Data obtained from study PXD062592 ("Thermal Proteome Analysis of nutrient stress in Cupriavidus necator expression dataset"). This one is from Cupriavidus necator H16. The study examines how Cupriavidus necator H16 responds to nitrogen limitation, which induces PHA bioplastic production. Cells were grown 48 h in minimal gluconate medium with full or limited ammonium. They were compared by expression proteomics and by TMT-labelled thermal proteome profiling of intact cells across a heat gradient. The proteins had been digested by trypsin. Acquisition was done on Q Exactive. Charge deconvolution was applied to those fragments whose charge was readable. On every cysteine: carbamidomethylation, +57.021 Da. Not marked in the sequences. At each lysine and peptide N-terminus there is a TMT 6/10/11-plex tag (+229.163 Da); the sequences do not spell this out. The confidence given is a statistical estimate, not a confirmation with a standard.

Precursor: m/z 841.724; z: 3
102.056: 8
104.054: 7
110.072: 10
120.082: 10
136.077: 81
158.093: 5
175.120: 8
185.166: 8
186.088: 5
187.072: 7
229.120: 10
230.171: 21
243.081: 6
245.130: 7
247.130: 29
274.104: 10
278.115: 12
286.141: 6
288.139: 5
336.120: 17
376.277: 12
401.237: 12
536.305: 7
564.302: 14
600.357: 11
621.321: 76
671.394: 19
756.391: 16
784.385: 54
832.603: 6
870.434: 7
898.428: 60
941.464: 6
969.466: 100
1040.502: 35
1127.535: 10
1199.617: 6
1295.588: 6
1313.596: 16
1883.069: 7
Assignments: y2+ +LD at 247.13; b2+ +GN at 401.24; b3+ +Y at 564.30; b4+ +G at 621.32; b5+ +Y at 784.39; b6+ +N at 898.43; b7+ +A at 969.47; b8+ +A at 1040.50; b9+ +S at 1127.54; b11+ +GE at 1313.60; y2-H2O+ at 229.12; b11-H2O+ at 1295.59; a3+ at 536.31; a5+ at 756.39; a6+ at 870.43; internal NA-CO at 158.09; internal NA at 186.09; internal GE at 187.07; internal SGE at 274.10; internal NY at 278.12; internal GDL at 286.14; internal MGV at 288.14; internal YGD at 336.12; immonium E at 102.06; immonium M at 104.05; immonium Y at 136.08; cleaved tag at 230.17
ID: GNYGYNAASGEYGDLVEMGVLD
Confidence: 90%
Chemical formula: C107[13C]4H164N25[15N]O39S
Monoisotopic mass: 2522.1474 Da
Share of listed intensity explained: 85%
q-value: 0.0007
Protein: Chaperonin GroEL (groEL, Q0KDR7)
Position in protein: 474-495
Observed mass: 2522.150 Da
Peptide ends: one end was not made by the enzyme
Stretches of unproven order: G1-N2, G10-E11, Y12-V20, L21-D22